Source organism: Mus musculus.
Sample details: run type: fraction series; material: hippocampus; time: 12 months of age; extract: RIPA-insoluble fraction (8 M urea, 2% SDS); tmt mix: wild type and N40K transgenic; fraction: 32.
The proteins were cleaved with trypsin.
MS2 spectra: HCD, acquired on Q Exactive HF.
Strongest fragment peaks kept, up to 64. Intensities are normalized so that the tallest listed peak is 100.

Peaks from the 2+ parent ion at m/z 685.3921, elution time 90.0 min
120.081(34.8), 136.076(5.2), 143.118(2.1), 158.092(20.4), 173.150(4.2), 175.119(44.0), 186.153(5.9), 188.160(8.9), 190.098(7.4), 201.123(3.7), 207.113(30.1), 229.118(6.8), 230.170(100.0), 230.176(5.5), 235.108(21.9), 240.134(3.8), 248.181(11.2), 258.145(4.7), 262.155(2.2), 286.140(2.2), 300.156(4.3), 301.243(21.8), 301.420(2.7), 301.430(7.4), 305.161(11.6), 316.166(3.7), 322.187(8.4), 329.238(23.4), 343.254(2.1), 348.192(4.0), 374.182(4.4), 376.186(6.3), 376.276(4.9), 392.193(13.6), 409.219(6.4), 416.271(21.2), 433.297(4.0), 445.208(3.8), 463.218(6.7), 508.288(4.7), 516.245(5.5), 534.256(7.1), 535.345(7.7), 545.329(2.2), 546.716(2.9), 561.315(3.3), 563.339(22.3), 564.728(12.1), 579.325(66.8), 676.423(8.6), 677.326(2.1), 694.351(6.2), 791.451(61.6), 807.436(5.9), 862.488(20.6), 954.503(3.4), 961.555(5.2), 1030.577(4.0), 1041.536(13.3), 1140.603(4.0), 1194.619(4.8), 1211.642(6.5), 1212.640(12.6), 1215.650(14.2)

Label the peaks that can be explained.
175.119: y1 +R
322.187: y2 +F
409.219: y3 +S
508.288: y4 +V
579.325: y5 +A
694.351: y6 +D
807.436: y7 +L
954.503: y8 +F
1041.536: y9 +S
329.238: b1 +(+229.16)-V
416.271: b2 +S
563.339: b3 +F
676.423: b4 +L
791.451: b5 +D
862.488: b6 +A
961.555: b7 +V
158.092: y1-NH3
305.161: y2-NH3
392.193: y3-NH3
561.315: y5-H2O
677.326: y6-NH3
545.329: b3-H2O
1030.577: b8-H2O
301.243: a1
535.345: a3
201.123: internal LD-CO
207.113: internal SF-CO
229.118: internal LD
235.108: internal SF
240.134: internal AVS-H2O
258.145: internal AVS
286.140: internal DAV
300.156: internal LDA
348.192: internal SFL
376.186: internal FLD
463.218: internal SFLD
120.081: imm(F)
230.170: whole tag

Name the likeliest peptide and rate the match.
(+229.16)-VSFLDAVSFR (99%)

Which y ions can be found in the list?
y1, y2, y3, y4, y5, y6, y7, y8 and y9.

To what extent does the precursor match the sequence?
Calc. m/z 685.3875, error +6.7 ppm.

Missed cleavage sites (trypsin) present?
No, none.